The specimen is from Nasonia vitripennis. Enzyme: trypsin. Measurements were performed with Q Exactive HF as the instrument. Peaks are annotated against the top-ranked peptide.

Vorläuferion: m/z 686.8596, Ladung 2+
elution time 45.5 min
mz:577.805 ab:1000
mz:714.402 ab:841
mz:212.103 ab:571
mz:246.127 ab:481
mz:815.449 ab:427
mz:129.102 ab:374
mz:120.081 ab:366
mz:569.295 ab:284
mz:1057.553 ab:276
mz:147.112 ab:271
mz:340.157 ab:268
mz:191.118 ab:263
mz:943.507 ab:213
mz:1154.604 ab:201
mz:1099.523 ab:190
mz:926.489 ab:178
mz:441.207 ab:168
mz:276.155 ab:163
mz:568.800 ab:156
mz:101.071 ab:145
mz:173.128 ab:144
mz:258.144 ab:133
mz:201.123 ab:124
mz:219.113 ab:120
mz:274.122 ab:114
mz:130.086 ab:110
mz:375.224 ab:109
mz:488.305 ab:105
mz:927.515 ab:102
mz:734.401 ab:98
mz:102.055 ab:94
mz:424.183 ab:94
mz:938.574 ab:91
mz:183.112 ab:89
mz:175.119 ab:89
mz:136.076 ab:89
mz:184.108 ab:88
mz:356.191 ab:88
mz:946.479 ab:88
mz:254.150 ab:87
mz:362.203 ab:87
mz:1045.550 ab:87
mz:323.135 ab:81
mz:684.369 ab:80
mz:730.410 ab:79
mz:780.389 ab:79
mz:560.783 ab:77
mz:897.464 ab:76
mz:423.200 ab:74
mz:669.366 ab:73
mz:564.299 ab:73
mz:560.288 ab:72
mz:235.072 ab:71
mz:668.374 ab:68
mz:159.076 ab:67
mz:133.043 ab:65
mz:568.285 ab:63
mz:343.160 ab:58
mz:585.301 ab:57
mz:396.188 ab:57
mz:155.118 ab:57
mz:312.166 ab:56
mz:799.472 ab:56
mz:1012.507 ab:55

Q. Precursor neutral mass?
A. 1371.705 Da, which is the difference m/z − 1.00728 multiplied by 2.

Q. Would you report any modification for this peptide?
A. No reportable modification.

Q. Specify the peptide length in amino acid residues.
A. Peptide length = 12 residues.

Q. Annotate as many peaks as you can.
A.
- 147.112: y1
- 276.155: y2
- 375.224: y3
- 488.305: y4
- 714.402: y6
- 815.449: y7
- 943.507: y8
- 1057.553: y9
- 1154.604: y10
- 577.805: y10++
- 219.113: b2
- 129.102: y1-H2O
- 130.086: y1-NH3
- 258.144: y2-H2O
- 926.489: y8-NH3
- 568.800: y10-H2O++
- 569.295: y10-NH3++
- 191.118: a2
- 184.108: internal PN-CO
- 212.103: internal PN
- 441.207: internal PNQT
- 101.071: immonium Q
- 102.055: immonium E
- 120.081: immonium F

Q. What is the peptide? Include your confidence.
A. FAPNQTPELVEK 0.99

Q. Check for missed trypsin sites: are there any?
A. None were missed.

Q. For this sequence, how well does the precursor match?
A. Taking 686.8590 as the calculated m/z, the error equals +0.9 ppm.